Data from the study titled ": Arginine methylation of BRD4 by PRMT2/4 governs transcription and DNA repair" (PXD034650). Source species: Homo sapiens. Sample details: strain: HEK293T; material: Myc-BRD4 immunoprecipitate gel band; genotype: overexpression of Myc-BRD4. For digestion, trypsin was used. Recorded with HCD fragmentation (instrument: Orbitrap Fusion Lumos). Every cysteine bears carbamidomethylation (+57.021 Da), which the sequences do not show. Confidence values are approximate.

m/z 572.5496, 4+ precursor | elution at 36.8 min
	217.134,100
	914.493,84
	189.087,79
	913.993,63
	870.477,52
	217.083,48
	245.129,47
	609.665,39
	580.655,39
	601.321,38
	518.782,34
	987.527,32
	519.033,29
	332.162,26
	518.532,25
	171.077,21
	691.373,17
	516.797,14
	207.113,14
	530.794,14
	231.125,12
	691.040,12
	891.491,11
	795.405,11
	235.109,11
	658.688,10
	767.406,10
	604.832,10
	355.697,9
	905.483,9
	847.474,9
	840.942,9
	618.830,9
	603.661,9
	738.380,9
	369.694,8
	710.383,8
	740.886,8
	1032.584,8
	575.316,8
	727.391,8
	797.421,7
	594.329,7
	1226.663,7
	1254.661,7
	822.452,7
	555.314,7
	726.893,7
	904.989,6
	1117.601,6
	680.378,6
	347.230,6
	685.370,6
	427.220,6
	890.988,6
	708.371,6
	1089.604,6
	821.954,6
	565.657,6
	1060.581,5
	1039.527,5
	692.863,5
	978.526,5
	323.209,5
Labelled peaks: 601.321 y(5), 738.380 y(6), 369.694 y(6)++, 1060.581 y(9), 530.794 y(9)++, 821.954 y(14)++, 870.477 y(15)++, 580.655 y(15)+++, 913.993 y(16)++, 609.665 y(16)+++, 987.527 y(17)++, 658.688 y(17)+++, 691.040 y(18)+++, 518.532 y(18)++++, 217.083 b(2), 904.989 y(16)-H2O++, 905.483 y(16)-NH3++, 978.526 y(17)-H2O++, 189.087 a(2), 207.113 int FS-CO, 217.134 int PF-CO, 235.109 int FS, 245.129 int PF, 323.209 int PPK, 332.162 int PFS, 680.378 int PSLRPE, 518.782 y(18)++++ iso1, 519.033 y(18)++++ iso2, 691.373 y(18)+++ iso1, 822.452 y(14)++ iso1, 914.493 y(16)++ iso1
What it could be: {"SEPFSPSLRPEPPKHPES[Formyl]IK": "very weak, 20%", "SEPFSPS[Formyl]LRPEPPKHPESIK": "very weak, 5%"}